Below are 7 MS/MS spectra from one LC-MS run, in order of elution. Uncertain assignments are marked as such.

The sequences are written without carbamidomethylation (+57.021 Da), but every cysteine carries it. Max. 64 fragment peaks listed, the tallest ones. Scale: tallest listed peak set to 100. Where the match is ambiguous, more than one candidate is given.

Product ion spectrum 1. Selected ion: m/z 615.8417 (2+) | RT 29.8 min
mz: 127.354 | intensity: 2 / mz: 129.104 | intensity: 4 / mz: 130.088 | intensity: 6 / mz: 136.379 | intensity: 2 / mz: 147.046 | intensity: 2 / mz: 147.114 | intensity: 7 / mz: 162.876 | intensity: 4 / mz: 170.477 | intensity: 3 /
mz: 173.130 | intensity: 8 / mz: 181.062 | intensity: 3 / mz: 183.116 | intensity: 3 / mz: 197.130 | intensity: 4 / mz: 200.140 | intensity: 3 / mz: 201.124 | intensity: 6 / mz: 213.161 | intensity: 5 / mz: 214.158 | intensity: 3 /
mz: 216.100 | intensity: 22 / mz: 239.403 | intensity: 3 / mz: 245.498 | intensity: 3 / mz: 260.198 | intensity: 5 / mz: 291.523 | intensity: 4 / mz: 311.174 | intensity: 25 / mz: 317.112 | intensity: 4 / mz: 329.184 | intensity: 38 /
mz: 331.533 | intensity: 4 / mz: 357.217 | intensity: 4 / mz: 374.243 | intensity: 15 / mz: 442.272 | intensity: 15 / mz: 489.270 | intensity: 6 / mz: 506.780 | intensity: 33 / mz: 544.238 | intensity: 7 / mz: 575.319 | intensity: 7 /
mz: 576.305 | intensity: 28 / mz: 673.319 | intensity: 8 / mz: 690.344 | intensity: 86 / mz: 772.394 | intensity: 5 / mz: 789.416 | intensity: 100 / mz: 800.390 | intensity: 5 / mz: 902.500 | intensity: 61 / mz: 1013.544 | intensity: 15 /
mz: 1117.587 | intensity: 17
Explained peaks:
m/z 789.416: y7
m/z 690.344: y6
m/z 902.500: y8
m/z 329.184: b3
m/z 506.780: y9-H2O²⁺
m/z 576.305: y5
m/z 311.174: b3-H2O
m/z 216.100: internal SQ
m/z 1117.587: y10
m/z 1013.544: y9-NH3
m/z 442.272: b4
m/z 374.243: y3
m/z 173.130: a2
m/z 673.319: y6-NH3
m/z 147.114: y1
m/z 201.124: b2
m/z 489.270: y4
m/z 130.088: y1-NH3
m/z 260.198: y2
m/z 772.394: y7-NH3
m/z 213.161: internal LV
m/z 357.217: y3-NH3
m/z 317.112: internal NSN[+0.9840]
m/z 129.104: y1-H2O
m/z 183.116: b2-H2O
Proposed peptide: LSQLVNSN[+0.9840]NLK, confident
Formula: C52H91N15O19
Intensity explained: 90%
Order not shown by the fragments: none

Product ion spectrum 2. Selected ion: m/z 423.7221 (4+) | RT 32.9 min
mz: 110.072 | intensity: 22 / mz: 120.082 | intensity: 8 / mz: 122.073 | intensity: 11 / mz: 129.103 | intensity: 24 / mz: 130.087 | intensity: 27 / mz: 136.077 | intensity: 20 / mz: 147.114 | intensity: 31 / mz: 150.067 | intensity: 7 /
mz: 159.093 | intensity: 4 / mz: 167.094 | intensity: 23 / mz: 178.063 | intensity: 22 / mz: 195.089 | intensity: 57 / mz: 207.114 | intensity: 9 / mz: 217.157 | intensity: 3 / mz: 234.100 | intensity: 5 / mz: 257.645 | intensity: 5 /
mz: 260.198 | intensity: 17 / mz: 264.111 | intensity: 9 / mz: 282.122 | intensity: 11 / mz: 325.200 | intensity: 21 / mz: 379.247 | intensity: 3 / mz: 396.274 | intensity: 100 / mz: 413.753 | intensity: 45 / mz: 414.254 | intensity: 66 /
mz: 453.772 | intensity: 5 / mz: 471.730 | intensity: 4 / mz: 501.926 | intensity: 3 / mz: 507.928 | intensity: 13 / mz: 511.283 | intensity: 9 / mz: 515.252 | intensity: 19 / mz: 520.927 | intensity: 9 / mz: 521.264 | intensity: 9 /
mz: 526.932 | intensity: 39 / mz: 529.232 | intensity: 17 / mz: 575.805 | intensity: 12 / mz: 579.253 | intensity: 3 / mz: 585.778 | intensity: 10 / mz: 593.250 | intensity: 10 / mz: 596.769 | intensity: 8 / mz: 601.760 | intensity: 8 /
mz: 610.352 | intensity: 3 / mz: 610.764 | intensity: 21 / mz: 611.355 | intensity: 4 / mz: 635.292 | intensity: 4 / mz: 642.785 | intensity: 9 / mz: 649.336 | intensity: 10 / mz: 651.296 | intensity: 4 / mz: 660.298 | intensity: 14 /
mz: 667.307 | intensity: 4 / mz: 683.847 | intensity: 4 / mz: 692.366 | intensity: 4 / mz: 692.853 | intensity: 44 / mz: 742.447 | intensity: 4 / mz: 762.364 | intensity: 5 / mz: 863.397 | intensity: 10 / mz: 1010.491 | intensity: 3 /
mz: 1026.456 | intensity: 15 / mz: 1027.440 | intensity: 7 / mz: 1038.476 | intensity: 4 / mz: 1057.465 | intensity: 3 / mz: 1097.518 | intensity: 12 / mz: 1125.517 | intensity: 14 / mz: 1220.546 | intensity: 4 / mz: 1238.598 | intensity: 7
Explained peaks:
m/z 692.853: y11²⁺
m/z 526.932: y13³⁺
m/z 147.114: y1
m/z 130.087: y1-NH3
m/z 129.103: y1-H2O
m/z 110.072: imm H
m/z 136.077: imm Y
m/z 260.198: y2
m/z 507.928: y12³⁺
m/z 575.805: y9²⁺
m/z 282.122: internal GHS
m/z 649.336: y10²⁺
m/z 585.778: b10²⁺
m/z 511.283: y8²⁺
m/z 264.111: internal GHS-H2O
m/z 120.082: imm F
m/z 453.772: y7²⁺
m/z 667.307: b11²⁺
m/z 683.847: y11-H2O²⁺
m/z 471.730: b8²⁺
Proposed peptide: IGHSFEN[+0.9840]RPMYVLK, confident
Formula: C77H118N20O21S
Intensity explained: 34%
Order not shown by the fragments: P9-M10

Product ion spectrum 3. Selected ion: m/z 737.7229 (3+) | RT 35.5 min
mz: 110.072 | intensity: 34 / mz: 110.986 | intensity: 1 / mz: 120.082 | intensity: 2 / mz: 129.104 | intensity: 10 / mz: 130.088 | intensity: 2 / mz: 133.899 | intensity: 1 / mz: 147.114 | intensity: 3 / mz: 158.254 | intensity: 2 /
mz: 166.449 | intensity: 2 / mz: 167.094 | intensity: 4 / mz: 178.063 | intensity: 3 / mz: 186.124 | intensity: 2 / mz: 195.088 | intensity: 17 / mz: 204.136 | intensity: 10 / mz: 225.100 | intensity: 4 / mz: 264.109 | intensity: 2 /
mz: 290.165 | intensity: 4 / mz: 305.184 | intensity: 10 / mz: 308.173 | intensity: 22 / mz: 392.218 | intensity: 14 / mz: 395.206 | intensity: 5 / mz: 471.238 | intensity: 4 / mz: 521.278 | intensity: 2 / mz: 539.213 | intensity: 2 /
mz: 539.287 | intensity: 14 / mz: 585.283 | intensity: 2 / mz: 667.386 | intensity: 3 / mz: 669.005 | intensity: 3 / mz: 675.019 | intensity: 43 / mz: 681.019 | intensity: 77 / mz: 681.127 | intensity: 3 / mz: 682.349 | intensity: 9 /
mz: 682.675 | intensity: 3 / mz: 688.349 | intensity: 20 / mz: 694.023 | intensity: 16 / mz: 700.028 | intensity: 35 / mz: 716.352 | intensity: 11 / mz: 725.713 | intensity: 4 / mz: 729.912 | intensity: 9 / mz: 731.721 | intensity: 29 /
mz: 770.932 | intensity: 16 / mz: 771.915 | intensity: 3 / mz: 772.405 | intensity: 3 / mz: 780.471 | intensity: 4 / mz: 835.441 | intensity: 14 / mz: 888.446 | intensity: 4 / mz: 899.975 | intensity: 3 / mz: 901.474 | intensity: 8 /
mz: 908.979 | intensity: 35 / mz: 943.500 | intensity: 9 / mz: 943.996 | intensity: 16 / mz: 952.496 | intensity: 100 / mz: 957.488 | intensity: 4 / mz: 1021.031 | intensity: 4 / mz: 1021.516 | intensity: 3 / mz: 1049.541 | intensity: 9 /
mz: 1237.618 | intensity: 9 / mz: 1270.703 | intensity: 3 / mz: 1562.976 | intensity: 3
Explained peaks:
m/z 952.496: y16²⁺
m/z 681.019: y17³⁺
m/z 700.028: y18³⁺
m/z 908.979: y15²⁺
m/z 110.072: imm H
m/z 731.721: precursor-H2O³⁺
m/z 308.173: b3
m/z 195.088: internal GH
m/z 943.996: y16-NH3²⁺
m/z 770.932: y13²⁺
m/z 392.218: y4
m/z 539.287: y5
m/z 835.441: y14²⁺
m/z 716.352: b12²⁺
m/z 204.136: y2
m/z 129.104: y1-H2O
m/z 305.184: y3
m/z 1049.541: y18²⁺
m/z 943.500: y16-H2O²⁺
m/z 901.474: b15-H2O²⁺
m/z 395.206: b4
m/z 167.094: internal GH-CO
m/z 225.100: internal HS
m/z 290.165: b3-H2O
m/z 1021.031: y17²⁺
m/z 471.238: b8²⁺
m/z 780.471: y7
m/z 1270.703: y11
m/z 667.386: y6
m/z 899.975: y15-H2O²⁺
m/z 147.114: y1
m/z 585.283: b10²⁺
m/z 521.278: y5-H2O
m/z 130.088: y1-NH3
m/z 120.082: imm F
m/z 186.124: y2-H2O
Proposed peptide: IGHSFENRPMYVLKFSTGK, confident
Formula: C101H155N27O27S
Intensity explained: 78%
Order not shown by the fragments: N7-R8, P9-M10, Y11-V12

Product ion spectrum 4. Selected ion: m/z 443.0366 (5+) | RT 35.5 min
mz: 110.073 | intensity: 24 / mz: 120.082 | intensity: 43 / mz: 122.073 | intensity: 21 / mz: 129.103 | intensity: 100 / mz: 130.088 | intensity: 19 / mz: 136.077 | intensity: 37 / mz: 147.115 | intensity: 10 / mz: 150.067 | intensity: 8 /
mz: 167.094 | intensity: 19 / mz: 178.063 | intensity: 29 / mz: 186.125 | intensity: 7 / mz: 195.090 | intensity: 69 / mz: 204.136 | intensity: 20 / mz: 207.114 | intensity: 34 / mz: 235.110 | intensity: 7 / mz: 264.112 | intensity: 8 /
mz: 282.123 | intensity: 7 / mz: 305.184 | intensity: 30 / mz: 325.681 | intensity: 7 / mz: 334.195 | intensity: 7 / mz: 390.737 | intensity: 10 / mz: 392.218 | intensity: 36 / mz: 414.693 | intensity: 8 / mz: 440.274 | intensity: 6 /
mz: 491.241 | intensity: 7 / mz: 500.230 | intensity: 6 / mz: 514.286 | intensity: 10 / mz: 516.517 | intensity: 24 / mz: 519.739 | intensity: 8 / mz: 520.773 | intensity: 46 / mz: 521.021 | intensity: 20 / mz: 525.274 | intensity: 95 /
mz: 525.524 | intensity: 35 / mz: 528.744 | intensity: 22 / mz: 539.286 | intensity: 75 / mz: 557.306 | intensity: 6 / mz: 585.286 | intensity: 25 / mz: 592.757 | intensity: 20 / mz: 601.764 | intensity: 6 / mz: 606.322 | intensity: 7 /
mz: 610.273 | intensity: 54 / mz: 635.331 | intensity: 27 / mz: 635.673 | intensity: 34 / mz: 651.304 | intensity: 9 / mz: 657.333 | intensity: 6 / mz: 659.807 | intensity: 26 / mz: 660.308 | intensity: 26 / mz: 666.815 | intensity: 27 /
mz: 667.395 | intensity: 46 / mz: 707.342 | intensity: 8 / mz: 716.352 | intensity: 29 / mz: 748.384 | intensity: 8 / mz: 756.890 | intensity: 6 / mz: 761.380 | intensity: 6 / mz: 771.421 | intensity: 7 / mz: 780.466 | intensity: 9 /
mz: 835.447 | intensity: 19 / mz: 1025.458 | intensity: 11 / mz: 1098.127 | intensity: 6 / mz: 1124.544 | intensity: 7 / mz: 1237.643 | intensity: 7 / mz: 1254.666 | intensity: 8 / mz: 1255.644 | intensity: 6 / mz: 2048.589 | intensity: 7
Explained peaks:
m/z 129.103: y1-H2O
m/z 539.286: y5
m/z 120.082: imm F
m/z 136.077: imm Y
m/z 392.218: y4
m/z 305.184: y3
m/z 716.352: b12²⁺
m/z 635.331: y16³⁺
m/z 666.815: b11²⁺
m/z 585.286: b10²⁺
m/z 110.073: imm H
m/z 204.136: y2
m/z 130.088: y1-NH3
m/z 835.447: y14²⁺
m/z 514.286: y13³⁺
m/z 147.115: y1
m/z 390.737: y7²⁺
m/z 780.466: y7
m/z 707.342: b12-H2O²⁺
m/z 264.112: internal GHS-H2O
m/z 606.322: y15³⁺
m/z 282.123: internal GHS
m/z 325.681: y6-NH3²⁺
m/z 334.195: y6²⁺
m/z 186.125: y2-H2O
m/z 557.306: y14³⁺
m/z 440.274: y8²⁺
Proposed peptide: IGHSFENRPMYVLKFSTGK, confident
Formula: C101H155N27O27S
Intensity explained: 45%
Order not shown by the fragments: I1-H3, N7-M10

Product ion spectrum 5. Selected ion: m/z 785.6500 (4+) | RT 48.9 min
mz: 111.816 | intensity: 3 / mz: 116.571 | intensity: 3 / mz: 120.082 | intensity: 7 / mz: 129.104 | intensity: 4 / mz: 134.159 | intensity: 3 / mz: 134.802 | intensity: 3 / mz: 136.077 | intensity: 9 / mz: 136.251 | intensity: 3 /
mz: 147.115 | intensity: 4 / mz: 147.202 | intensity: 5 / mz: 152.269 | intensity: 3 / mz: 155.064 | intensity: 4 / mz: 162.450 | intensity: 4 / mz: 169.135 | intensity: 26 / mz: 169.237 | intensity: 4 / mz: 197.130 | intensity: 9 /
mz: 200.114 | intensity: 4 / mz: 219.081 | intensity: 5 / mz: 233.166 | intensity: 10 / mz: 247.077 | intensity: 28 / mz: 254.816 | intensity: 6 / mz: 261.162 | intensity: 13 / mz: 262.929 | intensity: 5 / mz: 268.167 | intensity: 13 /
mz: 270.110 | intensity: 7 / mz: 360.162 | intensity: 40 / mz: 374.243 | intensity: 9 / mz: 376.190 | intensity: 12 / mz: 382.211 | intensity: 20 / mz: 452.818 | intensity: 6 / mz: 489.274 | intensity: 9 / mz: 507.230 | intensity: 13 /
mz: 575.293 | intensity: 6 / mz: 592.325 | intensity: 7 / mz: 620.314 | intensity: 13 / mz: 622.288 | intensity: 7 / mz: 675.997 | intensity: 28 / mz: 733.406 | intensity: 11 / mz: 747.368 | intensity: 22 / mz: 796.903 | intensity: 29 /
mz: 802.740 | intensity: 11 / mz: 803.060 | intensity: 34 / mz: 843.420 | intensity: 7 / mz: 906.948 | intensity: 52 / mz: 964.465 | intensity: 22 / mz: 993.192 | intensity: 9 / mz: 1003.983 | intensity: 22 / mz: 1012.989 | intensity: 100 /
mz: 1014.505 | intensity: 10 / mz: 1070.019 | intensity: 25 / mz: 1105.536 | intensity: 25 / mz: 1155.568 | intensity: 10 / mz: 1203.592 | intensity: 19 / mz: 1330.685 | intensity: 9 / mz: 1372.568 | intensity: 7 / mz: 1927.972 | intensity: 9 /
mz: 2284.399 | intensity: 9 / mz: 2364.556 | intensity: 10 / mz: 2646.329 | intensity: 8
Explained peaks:
m/z 360.162: b3
m/z 247.077: b2
m/z 507.230: b4
m/z 620.314: b5
m/z 733.406: b6
m/z 1155.568: y19²⁺
m/z 1927.972: y15
m/z 136.077: imm Y
m/z 120.082: imm F
m/z 219.081: a2
m/z 147.115: y1
m/z 129.104: y1-H2O
Proposed peptide: MDIFLLPVAN[+0.9840]PDGYVYTQTQNRLWRK, unlikely / MDIFLLPVANPDGYVYTQTQN[+0.9840]RLWRK, unlikely / MDIFLLPVANPDGYVYTQTQNRLWRK via the M+1 peak, unlikely / MDIFLLPVANPDGYVYTQTQ[+0.9840]NRLWRK, unlikely

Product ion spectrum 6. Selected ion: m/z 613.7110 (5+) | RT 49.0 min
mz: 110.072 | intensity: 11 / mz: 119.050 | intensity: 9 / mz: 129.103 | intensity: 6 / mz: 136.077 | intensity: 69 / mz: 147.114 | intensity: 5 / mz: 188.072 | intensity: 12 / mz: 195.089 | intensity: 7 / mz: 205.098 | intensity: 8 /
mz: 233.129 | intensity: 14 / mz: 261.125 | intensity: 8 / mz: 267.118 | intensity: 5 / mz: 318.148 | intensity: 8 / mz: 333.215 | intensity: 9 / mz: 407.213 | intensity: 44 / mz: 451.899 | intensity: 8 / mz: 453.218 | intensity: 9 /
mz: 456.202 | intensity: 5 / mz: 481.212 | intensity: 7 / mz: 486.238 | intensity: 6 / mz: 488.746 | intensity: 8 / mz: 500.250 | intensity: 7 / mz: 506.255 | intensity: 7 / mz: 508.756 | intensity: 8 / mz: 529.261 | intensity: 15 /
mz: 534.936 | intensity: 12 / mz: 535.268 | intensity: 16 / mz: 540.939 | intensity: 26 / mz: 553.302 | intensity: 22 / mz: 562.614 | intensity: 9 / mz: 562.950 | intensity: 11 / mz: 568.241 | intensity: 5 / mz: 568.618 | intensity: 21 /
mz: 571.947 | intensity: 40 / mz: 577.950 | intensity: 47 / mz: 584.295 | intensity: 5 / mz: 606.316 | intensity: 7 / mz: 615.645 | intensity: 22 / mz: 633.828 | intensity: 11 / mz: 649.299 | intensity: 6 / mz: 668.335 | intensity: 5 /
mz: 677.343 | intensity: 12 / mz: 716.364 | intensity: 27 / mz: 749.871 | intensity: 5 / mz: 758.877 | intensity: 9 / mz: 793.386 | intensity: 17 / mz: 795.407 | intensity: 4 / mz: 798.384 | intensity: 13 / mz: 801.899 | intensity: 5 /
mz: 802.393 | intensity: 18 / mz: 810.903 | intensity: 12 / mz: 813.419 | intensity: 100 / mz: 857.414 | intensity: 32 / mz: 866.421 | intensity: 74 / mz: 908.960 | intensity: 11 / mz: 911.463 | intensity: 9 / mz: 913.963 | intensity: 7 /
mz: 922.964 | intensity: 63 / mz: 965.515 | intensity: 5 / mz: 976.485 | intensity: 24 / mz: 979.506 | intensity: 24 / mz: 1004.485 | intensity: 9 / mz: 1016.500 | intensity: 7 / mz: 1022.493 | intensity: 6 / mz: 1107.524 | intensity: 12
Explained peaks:
m/z 813.419: y7
m/z 866.421: b15²⁺
m/z 136.077: imm Y
m/z 922.964: b16²⁺
m/z 577.950: b15³⁺
m/z 407.213: y7²⁺
m/z 857.414: b15-H2O²⁺
m/z 716.364: y6
m/z 976.485: y8
m/z 979.506: b17²⁺
m/z 553.302: y5
m/z 615.645: b16³⁺
m/z 802.393: b14²⁺
m/z 793.386: b14-H2O²⁺
m/z 535.268: b14³⁺
m/z 233.129: internal YP-CO
m/z 677.343: b12²⁺
m/z 1107.524: y9
m/z 110.072: imm H
m/z 633.828: b11²⁺
m/z 333.215: y3
m/z 758.877: b13²⁺
m/z 488.746: y8²⁺
m/z 318.148: internal PYG
m/z 508.756: b9²⁺
m/z 261.125: internal YP
m/z 451.899: b12³⁺
m/z 205.098: internal GF
m/z 1016.500: b9
m/z 913.963: b16-H2O²⁺
m/z 481.212: internal YPYG
m/z 195.089: b2
m/z 506.255: b13³⁺
m/z 129.103: y1-H2O
m/z 568.241: internal PYGYS
m/z 668.335: b12-H2O²⁺
m/z 456.202: b4
m/z 147.114: y1
m/z 749.871: b13-H2O²⁺
m/z 584.295: b5
m/z 795.407: y7-H2O
Proposed peptide: HGNFKGFIDLHSYSQLLMYPYGYSVK, confident
Formula: C145H206N34O38S
Intensity explained: 75%
Order not shown by the fragments: H1-G2, N3-F4, G6-D9, L10-H11, G22-Y23, S24-V25

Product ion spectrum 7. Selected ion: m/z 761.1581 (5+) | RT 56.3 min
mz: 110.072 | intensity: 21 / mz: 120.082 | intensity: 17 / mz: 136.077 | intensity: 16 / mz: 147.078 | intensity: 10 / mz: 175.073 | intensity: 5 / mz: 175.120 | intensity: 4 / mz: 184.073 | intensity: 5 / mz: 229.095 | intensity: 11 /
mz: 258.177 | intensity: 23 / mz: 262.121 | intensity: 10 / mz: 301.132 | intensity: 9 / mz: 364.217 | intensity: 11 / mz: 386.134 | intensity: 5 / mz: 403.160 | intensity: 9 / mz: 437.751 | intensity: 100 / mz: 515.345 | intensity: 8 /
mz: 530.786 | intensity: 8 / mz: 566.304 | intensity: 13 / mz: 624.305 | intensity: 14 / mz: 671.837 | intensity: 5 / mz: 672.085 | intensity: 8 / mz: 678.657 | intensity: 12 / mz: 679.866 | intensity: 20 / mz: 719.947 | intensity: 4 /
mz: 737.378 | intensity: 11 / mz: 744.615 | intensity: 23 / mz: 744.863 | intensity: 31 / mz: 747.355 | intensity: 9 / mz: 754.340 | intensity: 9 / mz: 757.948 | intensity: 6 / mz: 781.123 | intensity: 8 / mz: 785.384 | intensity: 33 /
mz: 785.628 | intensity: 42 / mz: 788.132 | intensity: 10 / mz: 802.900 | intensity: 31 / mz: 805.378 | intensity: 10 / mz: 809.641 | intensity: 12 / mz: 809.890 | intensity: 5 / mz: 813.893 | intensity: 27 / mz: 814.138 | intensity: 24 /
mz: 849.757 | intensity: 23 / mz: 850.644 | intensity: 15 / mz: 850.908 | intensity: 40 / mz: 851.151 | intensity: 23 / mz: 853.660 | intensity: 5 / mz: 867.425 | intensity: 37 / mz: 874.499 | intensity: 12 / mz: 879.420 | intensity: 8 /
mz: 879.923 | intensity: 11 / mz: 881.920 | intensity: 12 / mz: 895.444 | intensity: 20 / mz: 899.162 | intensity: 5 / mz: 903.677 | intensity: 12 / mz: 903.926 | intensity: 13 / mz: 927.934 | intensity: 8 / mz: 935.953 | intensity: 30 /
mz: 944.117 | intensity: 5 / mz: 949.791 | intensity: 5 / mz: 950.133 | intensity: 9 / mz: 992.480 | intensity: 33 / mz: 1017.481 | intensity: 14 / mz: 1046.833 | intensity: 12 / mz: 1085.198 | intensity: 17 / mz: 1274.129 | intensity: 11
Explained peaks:
m/z 437.751: y7²⁺
m/z 867.425: y15²⁺
m/z 992.480: y26³⁺
m/z 802.900: y14²⁺
m/z 935.953: y16²⁺
m/z 849.757: y22³⁺
m/z 258.177: y4²⁺
m/z 110.072: imm H
m/z 679.866: y12²⁺
m/z 895.444: y23³⁺
m/z 120.082: imm F
m/z 136.077: imm Y
m/z 1017.481: y17²⁺
m/z 624.305: y16³⁺
m/z 566.304: y10²⁺
m/z 1046.833: y27³⁺
m/z 874.499: y7
m/z 678.657: y17³⁺
m/z 229.095: internal NN
m/z 364.217: y6²⁺
m/z 737.378: y13²⁺
m/z 1274.129: y22²⁺
m/z 147.078: a2
m/z 262.121: internal NF
m/z 950.133: y24³⁺ iso1
m/z 301.132: internal YH
m/z 403.160: b4
m/z 530.786: y9²⁺
m/z 515.345: y4
m/z 175.073: b2
m/z 386.134: b4-NH3
m/z 949.791: y24³⁺
m/z 175.120: y1
Proposed peptide: SSNNFNYGAYHSLEAIYHEMDNIAADFPDLARR, confident
Formula: C167H241N47O54S
Intensity explained: 56%
Order not shown by the fragments: F5-N6, G8-A9, S12-I16, N22-I23, A25-D26, P28-D29, L30-R32

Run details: The sample was sourced from Homo sapiens. Cleaved with trypsin. Peptide fragmentation: HCD.